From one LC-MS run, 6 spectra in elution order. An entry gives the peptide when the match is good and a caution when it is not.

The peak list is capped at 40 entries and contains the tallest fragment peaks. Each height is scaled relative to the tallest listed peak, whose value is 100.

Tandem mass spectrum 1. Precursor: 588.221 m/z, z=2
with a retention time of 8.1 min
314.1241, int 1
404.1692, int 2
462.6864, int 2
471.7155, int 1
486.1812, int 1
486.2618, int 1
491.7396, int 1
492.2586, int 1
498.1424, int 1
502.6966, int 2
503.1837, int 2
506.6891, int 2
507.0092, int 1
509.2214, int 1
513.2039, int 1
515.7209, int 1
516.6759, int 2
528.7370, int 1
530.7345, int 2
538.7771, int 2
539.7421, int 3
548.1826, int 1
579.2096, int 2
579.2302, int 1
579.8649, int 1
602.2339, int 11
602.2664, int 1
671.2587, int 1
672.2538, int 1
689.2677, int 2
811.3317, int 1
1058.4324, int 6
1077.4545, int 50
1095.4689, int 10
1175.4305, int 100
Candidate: YS[Phospho]RSPY[Phospho]SR (confidence 60%) or Y[Phospho]SRSPY[Phospho]SR (confidence 10%) or YS[Phospho]RSPYS[Phospho]R (confidence 10%) or YSRS[Phospho]PY[Phospho]SR (confidence 5%)
Fragment ions for the first candidate: 506.6891 -> y7++, 579.2096 -> precursor-H2O++, 602.2339 -> y4, 671.2587 -> b5, 689.2677 -> y5, 1175.4305 -> precursor

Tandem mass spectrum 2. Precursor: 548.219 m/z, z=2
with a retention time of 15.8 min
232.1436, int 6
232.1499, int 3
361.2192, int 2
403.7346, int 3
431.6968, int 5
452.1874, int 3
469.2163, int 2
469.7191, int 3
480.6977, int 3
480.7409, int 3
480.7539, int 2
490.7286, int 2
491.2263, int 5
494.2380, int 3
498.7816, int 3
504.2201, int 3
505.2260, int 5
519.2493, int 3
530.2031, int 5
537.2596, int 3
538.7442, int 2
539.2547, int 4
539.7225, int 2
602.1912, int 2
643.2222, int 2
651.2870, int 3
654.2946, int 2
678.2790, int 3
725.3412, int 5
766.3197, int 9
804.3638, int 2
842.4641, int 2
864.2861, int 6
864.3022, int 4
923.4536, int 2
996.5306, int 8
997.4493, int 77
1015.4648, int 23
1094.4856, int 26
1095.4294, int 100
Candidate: YRDS[Phospho]FDGR (confidence 90%)
Residues whose order the peaks leave open: Y1-S4, F5-D6, G7-R8
Fragment ions: 232.1436 -> y2, 494.2380 -> y4, 504.2201 -> b4-H3PO4, 602.1912 -> b4, 643.2222 -> y5-H2O, 651.2870 -> b5-H3PO4, 678.2790 -> y6-H3PO4, 766.3197 -> b6-H3PO4, 864.2861 -> b6, 1095.4294 -> precursor

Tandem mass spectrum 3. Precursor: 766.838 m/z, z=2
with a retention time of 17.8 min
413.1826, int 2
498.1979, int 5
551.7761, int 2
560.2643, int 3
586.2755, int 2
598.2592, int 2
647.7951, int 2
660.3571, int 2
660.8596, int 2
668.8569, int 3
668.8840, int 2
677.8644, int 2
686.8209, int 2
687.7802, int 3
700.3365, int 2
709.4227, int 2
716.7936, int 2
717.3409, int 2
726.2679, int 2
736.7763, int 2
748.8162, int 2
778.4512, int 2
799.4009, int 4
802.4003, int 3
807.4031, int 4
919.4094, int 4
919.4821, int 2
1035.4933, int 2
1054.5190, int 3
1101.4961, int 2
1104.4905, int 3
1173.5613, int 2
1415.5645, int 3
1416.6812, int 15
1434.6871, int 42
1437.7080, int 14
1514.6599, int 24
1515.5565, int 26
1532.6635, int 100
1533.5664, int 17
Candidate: EAETKS[Phospho]PLVS[Phospho]PSK (confidence 60%) or EAET[Phospho]KSPLVS[Phospho]PSK (confidence 15%) or EAETKS[Phospho]PLVSPS[Phospho]K (confidence 10%)
Fragment ions for the first candidate: 498.1979 -> y4, 709.4227 -> y7-H3PO4, 726.2679 -> b6, 807.4031 -> y7, 1035.4933 -> b9, 1104.4905 -> b10-H3PO4, 1532.6635 -> precursor

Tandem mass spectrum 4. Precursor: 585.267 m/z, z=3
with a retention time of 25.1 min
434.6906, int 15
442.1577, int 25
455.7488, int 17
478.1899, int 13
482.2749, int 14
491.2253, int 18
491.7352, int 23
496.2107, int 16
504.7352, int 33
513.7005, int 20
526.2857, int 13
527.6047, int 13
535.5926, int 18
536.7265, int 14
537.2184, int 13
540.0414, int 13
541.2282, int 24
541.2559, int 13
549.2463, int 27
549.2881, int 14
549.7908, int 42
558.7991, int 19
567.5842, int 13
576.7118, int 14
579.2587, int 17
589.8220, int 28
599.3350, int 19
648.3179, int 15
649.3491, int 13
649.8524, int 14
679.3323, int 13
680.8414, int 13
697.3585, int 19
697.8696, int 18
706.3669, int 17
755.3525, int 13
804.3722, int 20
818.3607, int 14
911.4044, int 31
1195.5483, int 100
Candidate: EDNTVVDIGSS[Phospho]PERR (confidence 70%) or EDNTVVDIGS[Phospho]SPERR (confidence 20%)
Fragment ions for the first candidate: 434.6906 -> y7++, 442.1577 -> b4-H2O, 491.2253 -> y8++, 541.2282 -> b5-H2O, 549.2881 -> y10-H3PO4++, 579.2587 -> precursor-H2O+++, 649.3491 -> y12-H3PO4++, 649.8524 -> y12-H3PO4++ isotope, 706.3669 -> y13-H3PO4++, 755.3525 -> y13++, 804.3722 -> y14-NH3++, 1195.5483 -> y10

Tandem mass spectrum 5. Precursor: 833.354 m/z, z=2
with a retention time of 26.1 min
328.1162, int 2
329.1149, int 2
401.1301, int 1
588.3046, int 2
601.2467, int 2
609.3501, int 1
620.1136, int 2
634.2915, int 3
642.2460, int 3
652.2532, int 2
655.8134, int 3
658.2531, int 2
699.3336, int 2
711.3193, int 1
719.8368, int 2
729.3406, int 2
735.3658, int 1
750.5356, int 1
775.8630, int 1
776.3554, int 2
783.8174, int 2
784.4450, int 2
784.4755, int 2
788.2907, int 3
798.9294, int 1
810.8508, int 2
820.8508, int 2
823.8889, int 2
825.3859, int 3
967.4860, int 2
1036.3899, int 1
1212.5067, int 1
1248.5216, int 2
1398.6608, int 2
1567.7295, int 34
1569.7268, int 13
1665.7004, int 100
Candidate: S[Phospho]TSDLDKDDASYLR (confidence 75%) or ST[Phospho]SDLDKDDASYLR (confidence 10%)
Fragment ions for the first candidate: 601.2467 -> b6-H3PO4, 655.8134 -> y11++, 699.3336 -> y12++, 729.3406 -> b7-H3PO4, 967.4860 -> y8, 1665.7004 -> precursor

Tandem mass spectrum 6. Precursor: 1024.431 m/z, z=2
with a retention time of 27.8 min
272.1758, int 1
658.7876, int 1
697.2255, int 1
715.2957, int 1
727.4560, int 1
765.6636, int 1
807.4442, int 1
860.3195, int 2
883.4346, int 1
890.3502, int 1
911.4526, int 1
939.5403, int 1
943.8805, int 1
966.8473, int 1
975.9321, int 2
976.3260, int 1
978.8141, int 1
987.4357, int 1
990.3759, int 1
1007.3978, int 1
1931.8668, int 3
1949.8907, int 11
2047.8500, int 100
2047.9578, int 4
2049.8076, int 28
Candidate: S[Phospho]SSQSGSGPSS[Phospho]PDSVLRPR (confidence 10%) or SS[Phospho]SQSGSGPSS[Phospho]PDSVLRPR (confidence 5%) or SSS[Phospho]QSGSGPSS[Phospho]PDSVLRPR (confidence 5%)
Fragment ions for the first candidate: 272.1758 -> y2, 727.4560 -> y6, 939.5403 -> y8, 2047.8500 -> precursor

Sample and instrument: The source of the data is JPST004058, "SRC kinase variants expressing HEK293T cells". The biological source of the sample is Homo sapiens. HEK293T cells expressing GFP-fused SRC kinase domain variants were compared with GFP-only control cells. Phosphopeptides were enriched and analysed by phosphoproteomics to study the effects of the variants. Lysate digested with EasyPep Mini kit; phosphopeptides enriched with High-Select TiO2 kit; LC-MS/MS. Conditions of this sample: strain: HEK293T; material: cell lysate; extract: TiO2 phosphopeptide enrichment. Protein cleavage by trypsin.